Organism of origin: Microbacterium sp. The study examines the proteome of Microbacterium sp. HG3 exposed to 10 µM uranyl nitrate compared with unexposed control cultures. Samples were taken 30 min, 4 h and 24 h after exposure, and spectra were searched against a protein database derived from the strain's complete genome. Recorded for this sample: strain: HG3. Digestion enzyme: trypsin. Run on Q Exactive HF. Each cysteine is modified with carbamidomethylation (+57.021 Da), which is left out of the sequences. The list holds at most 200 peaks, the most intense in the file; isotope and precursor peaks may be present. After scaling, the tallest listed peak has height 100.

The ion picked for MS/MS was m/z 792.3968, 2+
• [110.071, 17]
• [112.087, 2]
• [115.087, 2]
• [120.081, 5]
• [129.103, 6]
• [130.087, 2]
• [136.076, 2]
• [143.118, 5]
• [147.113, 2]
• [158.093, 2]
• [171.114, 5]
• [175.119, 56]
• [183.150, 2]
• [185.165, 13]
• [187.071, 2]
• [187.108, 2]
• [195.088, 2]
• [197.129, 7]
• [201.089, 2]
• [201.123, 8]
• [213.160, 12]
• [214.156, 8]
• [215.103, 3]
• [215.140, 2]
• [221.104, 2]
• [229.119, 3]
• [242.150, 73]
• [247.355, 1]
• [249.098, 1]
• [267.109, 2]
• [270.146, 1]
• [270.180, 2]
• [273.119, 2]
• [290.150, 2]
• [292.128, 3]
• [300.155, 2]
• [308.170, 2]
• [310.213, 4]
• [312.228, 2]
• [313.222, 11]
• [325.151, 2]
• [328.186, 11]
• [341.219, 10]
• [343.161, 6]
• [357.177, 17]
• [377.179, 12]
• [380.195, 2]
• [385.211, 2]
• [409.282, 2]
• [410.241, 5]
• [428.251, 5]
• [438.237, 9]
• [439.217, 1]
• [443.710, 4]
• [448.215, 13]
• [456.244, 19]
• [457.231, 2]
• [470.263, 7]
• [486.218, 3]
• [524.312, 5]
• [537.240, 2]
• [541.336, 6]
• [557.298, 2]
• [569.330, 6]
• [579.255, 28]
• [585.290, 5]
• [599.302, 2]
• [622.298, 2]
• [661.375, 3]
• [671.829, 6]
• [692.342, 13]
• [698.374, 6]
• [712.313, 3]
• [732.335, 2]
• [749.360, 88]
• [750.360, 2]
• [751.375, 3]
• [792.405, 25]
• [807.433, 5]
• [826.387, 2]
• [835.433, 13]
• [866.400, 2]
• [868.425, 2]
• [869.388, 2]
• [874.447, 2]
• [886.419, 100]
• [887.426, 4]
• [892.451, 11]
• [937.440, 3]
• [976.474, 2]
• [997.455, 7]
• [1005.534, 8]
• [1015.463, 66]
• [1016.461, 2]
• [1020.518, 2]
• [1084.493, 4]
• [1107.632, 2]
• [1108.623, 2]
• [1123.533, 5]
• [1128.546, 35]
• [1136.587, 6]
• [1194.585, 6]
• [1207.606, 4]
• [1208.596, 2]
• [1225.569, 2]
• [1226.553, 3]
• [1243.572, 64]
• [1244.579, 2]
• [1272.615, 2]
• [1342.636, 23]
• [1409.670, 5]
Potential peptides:
1. AGIVDLEHGIMASDR (prob. 99%)
Mass error: +1.1 ppm; Matched intensity: 83%; Backbone bonds with an ion: 12 of 14; Neutral mass: 1582.779 Da; Order not shown by the fragments: A1-I3
What each peak is: 886.419 is y8, 749.360 is y7, 242.150 is b3, 1015.463 is y9, 1243.572 is y11, 175.119 is y1, 1128.546 is y10, 579.255 is y5, 1342.636 is y12, 456.244 is b5, 110.071 is imm. H, 448.215 is y4, 185.165 is internal-IV-28, 692.342 is y6, 835.433 is b8, 377.179 is y3, 213.160 is internal-IV, 313.222 is a4, 892.451 is b9, 328.186 is internal-IVD, 341.219 is b4, 438.237 is b5-18, 1005.534 is b10, 201.123 is internal-DL-28, 214.156 is a3, 997.455 is y9-18, 541.336 is a6, 1136.587 is b11, 698.374 is b7, 569.330 is b6, 671.829 is y12(2+), 807.433 is a8, 428.251 is a5, 171.114 is internal-GI, 1409.670 is b14, 143.118 is internal-GI-28, 887.426 is y8 isotope, 443.710 is y8(2+), 1207.606 is b12, 1226.553 is y11-17, 229.119 is internal-DL, 215.103 is internal-VD, 1225.569 is y11-18, 385.211 is internal-GIVD, 1244.579 is y11 isotope, 874.447 is b9-18, 112.087 is imm. R-17, 732.335 is y7-17, 267.109 is internal-EH, 290.150 is y2, 457.231 is internal-VDLE, 187.108 is internal-VD-28, 622.298 is y11(2+), 308.170 is internal-HGI, 380.195 is internal-LEH, 869.388 is y8-17, 1016.461 is y9 isotope, 273.119 is y2-17, 270.180 is internal-GIV, 750.360 is y7 isotope, 158.093 is y1-17, 195.088 is internal-HG, 249.098 is internal-EH-18